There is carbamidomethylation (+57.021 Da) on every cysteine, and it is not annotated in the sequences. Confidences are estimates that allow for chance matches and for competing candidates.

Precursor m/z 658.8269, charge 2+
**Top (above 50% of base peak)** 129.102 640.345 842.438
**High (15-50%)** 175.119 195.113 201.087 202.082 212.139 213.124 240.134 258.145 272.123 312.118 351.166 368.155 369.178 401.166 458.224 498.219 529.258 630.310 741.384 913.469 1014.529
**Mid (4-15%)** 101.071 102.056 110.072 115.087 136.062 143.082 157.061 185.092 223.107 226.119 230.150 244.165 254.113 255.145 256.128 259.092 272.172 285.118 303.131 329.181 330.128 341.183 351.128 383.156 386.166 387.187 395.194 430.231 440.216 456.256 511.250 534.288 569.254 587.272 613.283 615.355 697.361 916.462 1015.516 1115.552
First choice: SNTTATTPSPSPR - 0.99
PTMs: none
Chemical formula: C53H89N17O22
Intensity explained: 40%
Bonds covered: 9 of 12
Protein's organism: Neurospora crassa
Neutral mass: 1315.639 Da
Stretches of unproven order: S1-N2, P8-S9, P10-S11
Peak identities:
* 175.119 = y1
* 202.082 = b2
* 254.113 = SPS-H2O internal
* 255.145 = y2-NH3
* 272.123 = SPS internal
* 272.172 = y2
* 285.118 = b3-H2O
* 303.131 = b3
* 369.178 = PSPS internal
* 386.166 = b4-H2O
* 387.187 = TTPS internal
* 456.256 = y4
* 640.345 = y6
* 741.384 = y7
* 842.438 = y8
* 913.469 = y9
* 1014.529 = y10
* 1115.552 = y11

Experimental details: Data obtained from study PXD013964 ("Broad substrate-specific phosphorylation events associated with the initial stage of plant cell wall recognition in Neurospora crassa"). This one is from Neurospora crassa. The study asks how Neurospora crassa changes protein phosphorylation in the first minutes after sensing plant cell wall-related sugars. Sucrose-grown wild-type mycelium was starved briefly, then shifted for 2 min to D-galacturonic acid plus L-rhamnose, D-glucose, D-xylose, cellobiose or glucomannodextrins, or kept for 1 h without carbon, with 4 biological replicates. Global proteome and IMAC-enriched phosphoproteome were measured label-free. Recorded for this sample: strain: FGSC 2489; genotype: wild type; medium: Vogel's salts, pre-grown on 2% sucrose; treatment: glucomannodextrins; dose: 2 mM; time: 2 minute. Digested with trypsin. MS used: Q Exactive.